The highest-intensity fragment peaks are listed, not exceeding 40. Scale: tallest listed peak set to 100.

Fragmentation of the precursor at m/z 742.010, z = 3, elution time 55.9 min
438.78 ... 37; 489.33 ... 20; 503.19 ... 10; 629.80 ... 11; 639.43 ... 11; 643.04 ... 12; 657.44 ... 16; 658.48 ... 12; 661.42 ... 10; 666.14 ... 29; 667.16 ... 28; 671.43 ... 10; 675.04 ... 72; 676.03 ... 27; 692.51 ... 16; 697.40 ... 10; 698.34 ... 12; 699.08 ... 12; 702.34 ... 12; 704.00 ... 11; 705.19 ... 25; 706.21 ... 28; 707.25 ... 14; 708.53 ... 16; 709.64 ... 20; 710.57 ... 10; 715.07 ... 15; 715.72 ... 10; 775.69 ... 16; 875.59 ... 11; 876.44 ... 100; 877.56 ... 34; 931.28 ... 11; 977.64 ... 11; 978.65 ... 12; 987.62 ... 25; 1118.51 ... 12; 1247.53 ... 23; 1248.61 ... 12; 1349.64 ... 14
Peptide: MTLDTLSIY[+79.9663]ETPSM[+15.9949]GLLDK, probability 80%; or MTLDTLS[+79.9663]IYETPSM[+15.9949]GLLDK, probability 5%
Same sequence; the site is what is uncertain.
Neutral mass: 2223.008 Da
Matched peaks, assuming the first:
438.78 ... 37 = y8^2; 489.33 ... 20 = y9^2; 503.19 ... 10 = ?; 629.80 ... 11 = ?; 639.43 ... 11 = ?; 643.04 ... 12 = ?; 657.44 ... 16 = ?; 658.48 ... 12 = ?; 661.42 ... 10 = ?; 666.14 ... 29 = ?; 667.16 ... 28 = ?; 671.43 ... 10 = ?; 675.04 ... 72 = b11^2; 676.03 ... 27 = ?; 692.51 ... 16 = y6; 697.40 ... 10 = ?; 698.34 ... 12 = ?; 699.08 ... 12 = ?; 702.34 ... 12 = ?; 704.00 ... 11 = ?; 705.19 ... 25 = ?; 706.21 ... 28 = ?; 707.25 ... 14 = ?; 708.53 ... 16 = ?; 709.64 ... 20 = ?; 710.57 ... 10 = ?; 715.07 ... 15 = ?; 715.72 ... 10 = ?; 775.69 ... 16 = y13^2; 875.59 ... 11 = b8; 876.44 ... 100 = y8; 877.56 ... 34 = y8 isotope; 931.28 ... 11 = ?; 977.64 ... 11 = y9; 978.65 ... 12 = ?; 987.62 ... 25 = y17-H2O^2; 1118.51 ... 12 = b9; 1247.53 ... 23 = b10; 1248.61 ... 12 = b10 isotope; 1349.64 ... 14 = y11

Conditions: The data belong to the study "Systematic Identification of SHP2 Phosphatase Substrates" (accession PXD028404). Species of origin: Homo sapiens. The proteins had been digested by trypsin. Mass spectrometer: LTQ Orbitrap Velos. Fragmentation method: CID. Fragment masses are of low resolution, good to about 0.5 m/z.